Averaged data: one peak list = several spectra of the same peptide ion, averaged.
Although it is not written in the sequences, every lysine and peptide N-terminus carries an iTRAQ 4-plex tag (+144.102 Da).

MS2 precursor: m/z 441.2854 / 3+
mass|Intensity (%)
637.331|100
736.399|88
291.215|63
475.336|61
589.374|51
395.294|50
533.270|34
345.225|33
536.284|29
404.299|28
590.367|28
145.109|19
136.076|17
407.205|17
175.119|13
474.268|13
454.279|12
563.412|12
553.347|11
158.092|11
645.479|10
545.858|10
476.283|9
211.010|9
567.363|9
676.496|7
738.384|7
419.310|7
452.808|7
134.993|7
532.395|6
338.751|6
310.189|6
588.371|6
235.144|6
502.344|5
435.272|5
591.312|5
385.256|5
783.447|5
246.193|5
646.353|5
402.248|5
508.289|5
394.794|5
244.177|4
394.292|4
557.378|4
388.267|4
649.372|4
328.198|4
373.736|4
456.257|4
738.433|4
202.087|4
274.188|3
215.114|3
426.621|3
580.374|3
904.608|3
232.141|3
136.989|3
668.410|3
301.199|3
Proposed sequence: SSVDILKK, probability 0.99
Mods: only the fixed ones
Share of listed intensity explained: 25%
Bond coverage: 7 of 7
Order not shown by the fragments: none
Peak identities:
291.215  y1+
395.294  y4++
533.270  b4+
145.109  cleaved tag
563.412  y2+
545.858  y7++
676.496  y3+
452.808  y5++
338.751  y3++
502.344  y6++
646.353  b5+
274.188  y1-NH3+
904.608  y5+
232.141  b1+

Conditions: Derived from Plasmodium falciparum. The spectra were recorded with HCD fragmentation.